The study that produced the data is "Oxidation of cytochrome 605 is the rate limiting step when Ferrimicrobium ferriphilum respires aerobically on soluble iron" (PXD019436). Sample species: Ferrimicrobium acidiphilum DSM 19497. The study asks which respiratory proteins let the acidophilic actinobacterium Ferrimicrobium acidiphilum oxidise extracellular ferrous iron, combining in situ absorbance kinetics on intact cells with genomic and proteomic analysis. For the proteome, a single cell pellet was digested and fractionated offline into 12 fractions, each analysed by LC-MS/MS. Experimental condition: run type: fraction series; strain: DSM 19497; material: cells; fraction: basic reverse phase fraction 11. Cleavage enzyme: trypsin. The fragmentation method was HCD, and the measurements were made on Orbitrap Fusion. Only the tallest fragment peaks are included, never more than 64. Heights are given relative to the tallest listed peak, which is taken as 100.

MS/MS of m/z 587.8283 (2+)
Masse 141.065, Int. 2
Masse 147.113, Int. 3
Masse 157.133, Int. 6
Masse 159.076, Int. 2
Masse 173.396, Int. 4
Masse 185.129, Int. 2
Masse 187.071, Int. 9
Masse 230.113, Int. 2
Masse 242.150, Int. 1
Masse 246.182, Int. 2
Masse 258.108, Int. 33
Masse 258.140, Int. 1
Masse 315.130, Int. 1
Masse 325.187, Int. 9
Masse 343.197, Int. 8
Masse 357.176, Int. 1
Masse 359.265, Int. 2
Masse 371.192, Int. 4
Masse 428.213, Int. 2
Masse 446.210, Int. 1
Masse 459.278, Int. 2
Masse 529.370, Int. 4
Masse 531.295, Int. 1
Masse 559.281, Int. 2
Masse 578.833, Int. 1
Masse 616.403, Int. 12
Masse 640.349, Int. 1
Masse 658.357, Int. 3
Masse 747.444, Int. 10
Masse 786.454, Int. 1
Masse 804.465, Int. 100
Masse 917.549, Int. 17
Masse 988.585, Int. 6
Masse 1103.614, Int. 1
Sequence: ADAIGMSGLLVK, near certain
Elemental formula: C51H91N13O16S
Mass error: -0.6 ppm
Bond coverage: 10 of 11
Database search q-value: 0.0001
From protein: Methionine synthase (metH, A0A0D8FYZ1)
Protein positions: 771-782
Precursor neutral mass: 1173.642 Da
Order not fixed by the main ion series: G8-L9
Peak assignments:
Masse 141.065, Int. 2 [n/a]
Masse 147.113, Int. 3 [y1]
Masse 157.133, Int. 6 [internal AI-28]
Masse 159.076, Int. 2 [a2]
Masse 173.396, Int. 4 [n/a]
Masse 185.129, Int. 2 [internal AI]
Masse 187.071, Int. 9 [b2]
Masse 230.113, Int. 2 [a3]
Masse 242.150, Int. 1 [internal AIG]
Masse 246.182, Int. 2 [y2]
Masse 258.108, Int. 33 [b3]
Masse 258.140, Int. 1 [n/a]
Masse 315.130, Int. 1 [n/a]
Masse 325.187, Int. 9 [n/a]
Masse 343.197, Int. 8 [a4]
Masse 357.176, Int. 1 [internal DAIG]
Masse 359.265, Int. 2 [y3]
Masse 371.192, Int. 4 [b4]
Masse 428.213, Int. 2 [b5]
Masse 446.210, Int. 1 [n/a]
Masse 459.278, Int. 2 [y9(2+)]
Masse 529.370, Int. 4 [y5]
Masse 531.295, Int. 1 [n/a]
Masse 559.281, Int. 2 [n/a]
Masse 578.833, Int. 1 [n/a]
Masse 616.403, Int. 12 [y6]
Masse 640.349, Int. 1 [n/a]
Masse 658.357, Int. 3 [n/a]
Masse 747.444, Int. 10 [y7]
Masse 786.454, Int. 1 [y8-18]
Masse 804.465, Int. 100 [y8]
Masse 917.549, Int. 17 [y9]
Masse 988.585, Int. 6 [y10]
Masse 1103.614, Int. 1 [y11]